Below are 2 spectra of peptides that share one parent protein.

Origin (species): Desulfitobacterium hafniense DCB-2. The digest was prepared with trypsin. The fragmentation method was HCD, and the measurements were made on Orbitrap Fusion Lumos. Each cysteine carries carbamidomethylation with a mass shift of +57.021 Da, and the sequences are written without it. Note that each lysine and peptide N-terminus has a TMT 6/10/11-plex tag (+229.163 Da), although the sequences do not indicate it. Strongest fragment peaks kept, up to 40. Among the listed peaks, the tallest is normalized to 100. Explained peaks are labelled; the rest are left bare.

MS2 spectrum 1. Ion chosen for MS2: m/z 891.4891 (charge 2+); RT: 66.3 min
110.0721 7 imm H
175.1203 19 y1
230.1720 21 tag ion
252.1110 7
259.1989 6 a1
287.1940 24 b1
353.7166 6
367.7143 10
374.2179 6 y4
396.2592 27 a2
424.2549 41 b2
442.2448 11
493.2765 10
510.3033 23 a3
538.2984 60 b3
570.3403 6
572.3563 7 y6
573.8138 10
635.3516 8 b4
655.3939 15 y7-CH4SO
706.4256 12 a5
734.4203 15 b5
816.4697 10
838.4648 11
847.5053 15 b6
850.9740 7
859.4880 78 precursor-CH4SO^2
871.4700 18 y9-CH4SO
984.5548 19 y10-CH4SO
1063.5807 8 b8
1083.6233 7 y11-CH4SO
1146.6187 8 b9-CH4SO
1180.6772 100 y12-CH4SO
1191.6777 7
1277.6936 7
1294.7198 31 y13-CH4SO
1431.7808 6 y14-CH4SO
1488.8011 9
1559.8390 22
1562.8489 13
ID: GHNPVLSEM[Oxidation]VVGAAR
Match probability: 99%
Other candidates: n/a

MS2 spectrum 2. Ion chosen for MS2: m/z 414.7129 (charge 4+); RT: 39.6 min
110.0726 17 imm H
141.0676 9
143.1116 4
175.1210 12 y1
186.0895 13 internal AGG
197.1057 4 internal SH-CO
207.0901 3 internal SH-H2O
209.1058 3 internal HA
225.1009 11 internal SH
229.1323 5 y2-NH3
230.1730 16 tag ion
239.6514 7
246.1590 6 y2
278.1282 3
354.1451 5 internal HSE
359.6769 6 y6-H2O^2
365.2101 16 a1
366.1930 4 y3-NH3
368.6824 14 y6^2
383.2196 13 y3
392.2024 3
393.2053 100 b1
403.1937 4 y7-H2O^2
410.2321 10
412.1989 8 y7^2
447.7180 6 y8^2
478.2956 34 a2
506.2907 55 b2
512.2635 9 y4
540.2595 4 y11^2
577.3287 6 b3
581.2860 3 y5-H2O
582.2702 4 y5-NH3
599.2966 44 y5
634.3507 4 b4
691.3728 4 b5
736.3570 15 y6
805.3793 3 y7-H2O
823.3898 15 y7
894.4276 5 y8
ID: M[Dioxidation]IAGGAASHSEHAR
Match probability: 90%
Other candidates: n/a

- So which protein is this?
  Carbon monoxide dehydrogenase (Dhaf_2798, B8FXA3).

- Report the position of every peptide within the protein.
  MIAGGAASHSEHAR (105-118), GHNPVLSEMVVGAAR (281-295).

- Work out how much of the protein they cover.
  4% of the sequence (29 out of 672 residues).